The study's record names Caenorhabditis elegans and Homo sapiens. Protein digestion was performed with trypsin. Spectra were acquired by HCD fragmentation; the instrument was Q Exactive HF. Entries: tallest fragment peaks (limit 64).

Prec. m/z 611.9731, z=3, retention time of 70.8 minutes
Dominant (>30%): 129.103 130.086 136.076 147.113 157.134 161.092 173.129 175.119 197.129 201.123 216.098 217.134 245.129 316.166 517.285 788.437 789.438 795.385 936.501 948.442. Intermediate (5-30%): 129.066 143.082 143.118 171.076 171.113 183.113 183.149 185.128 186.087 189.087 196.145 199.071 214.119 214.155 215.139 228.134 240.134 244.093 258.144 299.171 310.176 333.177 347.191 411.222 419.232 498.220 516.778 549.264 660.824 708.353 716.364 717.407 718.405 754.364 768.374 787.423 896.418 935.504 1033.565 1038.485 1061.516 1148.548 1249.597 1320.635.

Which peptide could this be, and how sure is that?
LGQSQATSLGHDVETYK
Conf.: almost certain

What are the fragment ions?
y1-H2O = 129.10; y1-NH3 = 130.09; imm(Y) = 136.08; a2 = 143.12; y1 = 147.11; b2 = 171.11; int. SLG-H2O = 240.13; int. SLG = 258.14; b3 = 299.17; y2 = 310.18; y3 = 411.22; y12++ = 660.82; y6 = 754.36; y14++ = 768.37; y8 = 948.44; y9 = 1061.52; y10 = 1148.55; y11 = 1249.60; y12 = 1320.64

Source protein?
transketolase (tkt-1, O17759, Caenorhabditis elegans), residues 183 to 199.

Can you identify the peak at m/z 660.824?
m/z 660.824 is due to y12++, that is, the last 12 residues (ATSLGHDVETYK), charge 2+.

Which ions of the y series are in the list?
y1, y2, y3, y6, y8, y9, y10, y11, y12 and y14.